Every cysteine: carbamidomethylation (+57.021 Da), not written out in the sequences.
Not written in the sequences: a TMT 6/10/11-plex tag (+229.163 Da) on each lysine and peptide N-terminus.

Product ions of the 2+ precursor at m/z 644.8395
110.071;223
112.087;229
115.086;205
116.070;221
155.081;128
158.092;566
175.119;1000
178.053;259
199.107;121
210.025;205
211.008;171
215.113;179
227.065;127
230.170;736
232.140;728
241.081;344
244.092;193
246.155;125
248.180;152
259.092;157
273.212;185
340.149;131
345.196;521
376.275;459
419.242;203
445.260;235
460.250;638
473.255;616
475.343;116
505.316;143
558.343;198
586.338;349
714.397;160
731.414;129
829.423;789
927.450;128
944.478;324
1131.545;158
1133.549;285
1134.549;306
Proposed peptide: DQIQDVEGR [near certain]
Chemical formula: C50[13C]4H90N15[15N]O20; Monoisotopic mass: 1287.6622 Da; Precursor error: +1.8 ppm; Matched intensity: 63%; Protein: Leucine-rich repeat flightless-interacting protein 2 (LRRFIP2, Q9Y608); Location: 352-360; Organism: Homo sapiens; Precursor neutral mass: 1287.664 Da
Ions assigned:
imm. R-NH3	112.087
y1-NH3	158.092
y1	175.119
y2-NH3	215.113
intact tag	230.170
y2	232.140
int. QD	244.092
b1	345.196
a2	445.260
y4	460.250
b2	473.255
a3	558.343
b3	586.338
b4	714.397
b5	829.423
y8-NH3	927.450
y8	944.478

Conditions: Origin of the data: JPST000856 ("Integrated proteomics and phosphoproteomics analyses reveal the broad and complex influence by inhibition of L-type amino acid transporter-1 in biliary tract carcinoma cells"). The sample originates from Homo sapiens. Sample details: strain: KKU-055; material: biliary tract cancer cells; extract: whole proteome. The digesting enzyme was trypsin. The instrument used was Q Exactive.